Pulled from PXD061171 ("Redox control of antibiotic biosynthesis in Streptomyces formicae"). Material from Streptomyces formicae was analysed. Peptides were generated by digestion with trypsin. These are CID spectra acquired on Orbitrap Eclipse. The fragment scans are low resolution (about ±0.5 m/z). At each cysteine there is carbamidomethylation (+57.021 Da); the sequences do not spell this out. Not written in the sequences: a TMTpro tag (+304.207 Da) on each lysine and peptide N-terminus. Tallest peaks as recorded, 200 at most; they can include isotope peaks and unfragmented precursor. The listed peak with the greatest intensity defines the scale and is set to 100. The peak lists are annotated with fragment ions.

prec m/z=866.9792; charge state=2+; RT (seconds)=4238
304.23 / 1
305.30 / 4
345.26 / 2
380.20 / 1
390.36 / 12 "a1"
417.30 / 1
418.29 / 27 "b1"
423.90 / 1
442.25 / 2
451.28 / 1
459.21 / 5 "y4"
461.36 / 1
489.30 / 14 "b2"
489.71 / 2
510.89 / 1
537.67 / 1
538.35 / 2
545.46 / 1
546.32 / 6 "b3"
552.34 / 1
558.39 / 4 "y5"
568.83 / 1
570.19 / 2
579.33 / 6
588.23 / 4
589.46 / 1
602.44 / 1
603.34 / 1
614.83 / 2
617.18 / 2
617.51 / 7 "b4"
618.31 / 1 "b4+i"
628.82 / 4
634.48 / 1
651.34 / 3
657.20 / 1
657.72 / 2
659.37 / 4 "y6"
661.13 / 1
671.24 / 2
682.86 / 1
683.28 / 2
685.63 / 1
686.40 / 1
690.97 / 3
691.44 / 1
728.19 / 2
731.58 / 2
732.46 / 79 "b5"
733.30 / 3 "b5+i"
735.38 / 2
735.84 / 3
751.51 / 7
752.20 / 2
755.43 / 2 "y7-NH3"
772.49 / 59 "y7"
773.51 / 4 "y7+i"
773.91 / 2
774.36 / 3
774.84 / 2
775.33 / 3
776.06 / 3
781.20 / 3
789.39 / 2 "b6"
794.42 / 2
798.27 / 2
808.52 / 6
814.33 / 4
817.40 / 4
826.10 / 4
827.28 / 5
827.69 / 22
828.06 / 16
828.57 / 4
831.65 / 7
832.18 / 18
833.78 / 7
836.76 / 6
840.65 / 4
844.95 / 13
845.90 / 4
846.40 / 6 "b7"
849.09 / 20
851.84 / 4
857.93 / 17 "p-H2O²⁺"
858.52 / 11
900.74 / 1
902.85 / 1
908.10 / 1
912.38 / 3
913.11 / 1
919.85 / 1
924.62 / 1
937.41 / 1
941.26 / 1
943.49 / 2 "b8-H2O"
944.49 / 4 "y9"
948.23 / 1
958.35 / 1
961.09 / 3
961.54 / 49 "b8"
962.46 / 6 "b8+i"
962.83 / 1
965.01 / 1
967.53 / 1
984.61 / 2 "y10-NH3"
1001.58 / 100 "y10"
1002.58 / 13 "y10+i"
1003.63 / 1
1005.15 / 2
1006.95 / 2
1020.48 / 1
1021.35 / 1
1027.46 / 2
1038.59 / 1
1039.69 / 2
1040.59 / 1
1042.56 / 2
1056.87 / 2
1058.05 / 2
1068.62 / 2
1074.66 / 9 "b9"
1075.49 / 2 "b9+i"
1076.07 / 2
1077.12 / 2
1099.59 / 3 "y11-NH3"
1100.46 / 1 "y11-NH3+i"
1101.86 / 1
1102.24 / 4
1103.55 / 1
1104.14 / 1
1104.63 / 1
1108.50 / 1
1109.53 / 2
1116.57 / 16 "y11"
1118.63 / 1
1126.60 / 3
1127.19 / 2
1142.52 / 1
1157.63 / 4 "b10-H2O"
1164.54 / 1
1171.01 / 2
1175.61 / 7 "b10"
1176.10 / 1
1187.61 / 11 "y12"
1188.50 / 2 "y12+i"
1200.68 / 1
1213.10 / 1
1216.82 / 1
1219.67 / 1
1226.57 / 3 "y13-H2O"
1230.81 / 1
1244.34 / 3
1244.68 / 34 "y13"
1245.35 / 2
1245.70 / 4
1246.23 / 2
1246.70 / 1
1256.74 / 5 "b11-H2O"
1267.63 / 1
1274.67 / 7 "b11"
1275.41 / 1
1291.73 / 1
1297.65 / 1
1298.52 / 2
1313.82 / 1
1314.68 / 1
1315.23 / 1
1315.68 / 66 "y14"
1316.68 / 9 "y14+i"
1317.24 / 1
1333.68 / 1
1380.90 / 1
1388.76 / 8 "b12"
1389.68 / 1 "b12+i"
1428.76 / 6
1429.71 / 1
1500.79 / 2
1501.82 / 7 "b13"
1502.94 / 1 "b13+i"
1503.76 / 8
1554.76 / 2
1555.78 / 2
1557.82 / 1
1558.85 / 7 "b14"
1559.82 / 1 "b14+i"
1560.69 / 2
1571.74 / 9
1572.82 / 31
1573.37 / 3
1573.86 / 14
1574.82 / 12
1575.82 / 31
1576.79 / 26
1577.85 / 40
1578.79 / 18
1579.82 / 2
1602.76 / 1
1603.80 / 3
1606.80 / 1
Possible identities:
#1 LAGADGGDLTVNIGR: 0.99
Chemical formula: C67[13C]7H126N20[15N]2O25
Error: -0.1 ppm
Organism: Streptomyces formicae
Order not fixed by the main ion series: none